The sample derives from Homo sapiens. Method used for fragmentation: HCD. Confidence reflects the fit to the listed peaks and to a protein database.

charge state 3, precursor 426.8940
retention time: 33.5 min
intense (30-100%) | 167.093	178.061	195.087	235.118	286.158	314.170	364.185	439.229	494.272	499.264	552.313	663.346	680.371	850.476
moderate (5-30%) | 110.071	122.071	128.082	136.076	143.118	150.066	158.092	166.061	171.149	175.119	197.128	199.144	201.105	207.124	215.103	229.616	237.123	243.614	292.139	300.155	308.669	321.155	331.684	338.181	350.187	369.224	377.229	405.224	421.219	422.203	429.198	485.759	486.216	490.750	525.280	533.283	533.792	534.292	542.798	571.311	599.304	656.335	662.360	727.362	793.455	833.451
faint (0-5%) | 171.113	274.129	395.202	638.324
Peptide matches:
#1 GHPHGLQITYR	99%
Mods: none; Precursor mass error: -2.1 ppm; Explained intensity: 69%; Bonds covered: 9 of 10; Source protein: Arf-GAP with dual PH domain-containing protein 2 (ADAP2, Q9NPF8); Location: 193-203; Protein's organism: Homo sapiens; Observed mass: 1277.660 Da; Stretches of unproven order: G1-H2
Ion assignments:
y(1) 175.119
y(2) 338.181
y(3) 439.229
y(4) 552.313
y(5) 680.371
y(6) 793.455
y(7) 850.476
y(8)^2+ 494.272
y(9)^2+ 542.798
b(2) 195.087
b(3) 292.139
b(4) 429.198
b(4)^2+ 215.103
b(5) 486.216
b(5)^2+ 243.614
b(6) 599.304
b(6)^2+ 300.155
b(7) 727.362
b(7)^2+ 364.185
y(1)-17 158.092
y(2)-17 321.155
y(3)-17 422.203
y(5)-18 662.360
y(5)-17 663.346
y(5)-18^2+ 331.684
y(7)-17 833.451
y(8)-17^2+ 485.759
y(9)-18^2+ 533.792
b(3)-18 274.129
a(2) 167.093
a(6) 571.311
precursor-17^3+ 421.219
internal GL-28 143.118
internal GL 171.113
internal HP-28 207.124
internal HP 235.118
internal PHGL 405.224
internal PHGLQ 533.283
immonium H 110.071
immonium Y 136.076